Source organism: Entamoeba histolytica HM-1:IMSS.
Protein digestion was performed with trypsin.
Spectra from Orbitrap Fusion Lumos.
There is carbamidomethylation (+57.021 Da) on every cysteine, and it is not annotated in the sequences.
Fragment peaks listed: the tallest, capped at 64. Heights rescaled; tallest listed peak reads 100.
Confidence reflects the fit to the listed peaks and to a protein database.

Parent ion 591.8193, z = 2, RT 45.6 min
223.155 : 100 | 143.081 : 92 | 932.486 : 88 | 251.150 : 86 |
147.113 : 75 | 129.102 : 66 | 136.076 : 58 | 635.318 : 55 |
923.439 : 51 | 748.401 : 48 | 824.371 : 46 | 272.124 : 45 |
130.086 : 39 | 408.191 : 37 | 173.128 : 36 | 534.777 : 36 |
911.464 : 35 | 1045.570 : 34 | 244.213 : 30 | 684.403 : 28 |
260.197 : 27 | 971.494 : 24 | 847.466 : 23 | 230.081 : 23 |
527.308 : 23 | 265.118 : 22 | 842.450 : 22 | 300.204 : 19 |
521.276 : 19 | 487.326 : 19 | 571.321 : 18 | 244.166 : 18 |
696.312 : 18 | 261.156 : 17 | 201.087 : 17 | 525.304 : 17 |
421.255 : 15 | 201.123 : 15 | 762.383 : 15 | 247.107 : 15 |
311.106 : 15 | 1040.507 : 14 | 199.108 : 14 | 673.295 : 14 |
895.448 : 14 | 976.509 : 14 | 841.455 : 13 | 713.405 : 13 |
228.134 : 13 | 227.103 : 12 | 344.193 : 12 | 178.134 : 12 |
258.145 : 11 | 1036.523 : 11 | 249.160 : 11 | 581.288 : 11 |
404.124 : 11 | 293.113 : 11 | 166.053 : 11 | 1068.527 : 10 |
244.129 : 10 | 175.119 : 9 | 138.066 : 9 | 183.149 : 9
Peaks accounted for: 223.16: a2; 932.49: y8; 251.15: b2; 147.11: y1; 129.10: y1-18; 923.44: b8; 824.37: b7; 130.09: y1-17; 1045.57: y9; 260.20: y2; 487.33: y4; 696.31: b6; 421.26: b4; 762.38: y6; 895.45: a8; 1036.52: b9; 581.29: b5; 404.12: CDQ internal
Suggested sequence: HLGICDQVIK - 0.99
Theoretical neutral mass: 1181.6227 Da; Mass error: +1.2 ppm; Backbone bonds with an ion: 8 of 9; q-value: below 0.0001; Protein match: Actin-related protein 2/3 complex subunit 5 (EHI_103440, B1N2Q5); Taxon: Entamoeba histolytica; Neutral mass: 1181.624 Da
Apparently also in the isolation window: AAEYLNIM[Oxidation]NK, charge 2, m/z 591.80; its peaks: 143.08: b2; 261.16: y2; 272.12: b3; 408.19: y3; 521.28: y4; 635.32: y5; 748.40: y6; 911.46: y7; 1040.51: y8